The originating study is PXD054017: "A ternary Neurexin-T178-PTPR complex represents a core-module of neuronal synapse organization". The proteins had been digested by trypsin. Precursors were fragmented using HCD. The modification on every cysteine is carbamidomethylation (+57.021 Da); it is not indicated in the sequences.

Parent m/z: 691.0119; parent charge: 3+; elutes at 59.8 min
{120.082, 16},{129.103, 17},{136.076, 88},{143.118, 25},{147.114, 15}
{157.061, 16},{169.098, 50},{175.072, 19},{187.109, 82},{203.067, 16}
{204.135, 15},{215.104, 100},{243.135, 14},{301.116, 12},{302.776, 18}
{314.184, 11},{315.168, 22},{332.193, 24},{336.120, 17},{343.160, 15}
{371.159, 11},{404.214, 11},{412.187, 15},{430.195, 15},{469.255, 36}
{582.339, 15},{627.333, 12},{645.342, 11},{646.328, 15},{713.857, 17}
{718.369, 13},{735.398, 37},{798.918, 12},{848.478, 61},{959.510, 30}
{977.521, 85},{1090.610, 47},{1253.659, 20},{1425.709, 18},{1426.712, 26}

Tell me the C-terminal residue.
K = lysine.

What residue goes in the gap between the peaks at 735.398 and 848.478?
Observed 113.080, residue mass 113.084, matched to leucine or isoleucine (L/I).

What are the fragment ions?
147.114 → y1 +K
204.135 → y2 +G
332.193 → y3 +Q
469.255 → y4 +H
582.339 → y5 +I
735.398 → y6 +H(ox)
848.478 → y7 +L
977.521 → y8 +E
1090.610 → y9 +L
1253.659 → y10 +Y
627.333 → y10++
1425.709 → y12 +GD
215.104 → b2 +VD
129.103 → y1-H2O
314.184 → y3-H2O
315.168 → y3-NH3
718.369 → y6-NH3
959.510 → y8-H2O
371.159 → b4-H2O
187.109 → a2
157.061 → int SS-H2O
175.072 → int SS
203.067 → int DS
243.135 → int LE
336.120 → int GDY
343.160 → int GLGD
136.076 → imm Y
1426.712 → y12 M+1

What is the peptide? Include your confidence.
VDSSSGLGDYLELH(ox)IHQGK
ID confidence: 90%

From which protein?
Neurexin-1 (Nrxn1, Q9CS84, Mus musculus), residues 1175 to 1193 (not unique: other genes encoding it, 1).

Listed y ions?
y1, y2, y3, y4, y5, y6, y7, y8, y9, y10 and y12.